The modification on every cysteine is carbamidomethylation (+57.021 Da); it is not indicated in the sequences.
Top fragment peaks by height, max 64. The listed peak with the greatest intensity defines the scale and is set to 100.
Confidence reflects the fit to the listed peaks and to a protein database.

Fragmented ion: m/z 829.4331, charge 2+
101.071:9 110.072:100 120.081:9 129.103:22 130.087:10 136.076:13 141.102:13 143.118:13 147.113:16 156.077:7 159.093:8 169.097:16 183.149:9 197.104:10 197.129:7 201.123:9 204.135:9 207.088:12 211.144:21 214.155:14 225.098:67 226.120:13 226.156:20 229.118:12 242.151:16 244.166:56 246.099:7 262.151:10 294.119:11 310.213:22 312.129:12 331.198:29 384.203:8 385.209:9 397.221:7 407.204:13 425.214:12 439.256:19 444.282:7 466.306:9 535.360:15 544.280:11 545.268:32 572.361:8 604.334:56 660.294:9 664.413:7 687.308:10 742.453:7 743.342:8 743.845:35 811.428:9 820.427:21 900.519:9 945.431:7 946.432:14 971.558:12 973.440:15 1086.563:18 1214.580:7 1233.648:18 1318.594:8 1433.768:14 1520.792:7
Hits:
1) HSSIFDASAGIQLSPK (prob. 0.99)
Modifications: none
Elemental formula: C73H116N20O24
Calculated mass: 1656.8471 Da
Bond coverage: 13 of 15
Protein: Glyceraldehyde-3-phosphate dehydrogenase 3 (TDH3, P00359)
Position in protein: 289-304
Taxon: Saccharomyces cerevisiae
Measured neutral mass: 1656.852 Da
Cleavage: one end was not made by the enzyme
Order taken from the database: S8-A9, I11-Q12
Explained peaks: [(101.071, "immonium Q"), (110.072, "immonium H"), (120.081, "immonium F"), (129.103, "y1-H2O+"), (130.087, "y1-NH3+"), (147.113, "y1+"), (197.104, "a2+"), (201.123, "int SI"), (207.088, "b2-H2O+"), (214.155, "int IQ-CO"), (225.098, "b2+"), (226.156, "y2-H2O+"), (242.151, "int IQ"), (244.166, "y2+"), (294.119, "b3-H2O+"), (312.129, "b3+"), (331.198, "y3+"), (397.221, "a4+"), (407.204, "b4-H2O+"), (425.214, "b4+"), (444.282, "y4+"), (687.308, "b6+"), (742.453, "y7+"), (820.427, "precursor-H2O++"), (900.519, "y9+"), (971.558, "y10+"), (973.440, "b10+"), (1086.563, "y11+"), (1214.580, "b12+"), (1233.648, "y12+"), (1433.768, "y14+"), (1520.792, "y15+")]

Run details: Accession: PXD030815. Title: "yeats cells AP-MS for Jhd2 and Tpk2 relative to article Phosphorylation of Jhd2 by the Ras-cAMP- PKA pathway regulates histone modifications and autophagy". Organism of origin: Saccharomyces cerevisiae. Sample conditions: material: affinity-purified protein complexes from cell lysate; medium: YPD rich medium; time: grown to OD600 1.0; extract: anti-FLAG or IgG bead affinity purification, on-bead trypsin digest. Proteolytic enzyme: trypsin. Spectra from Q Exactive HF, fragmentation method HCD.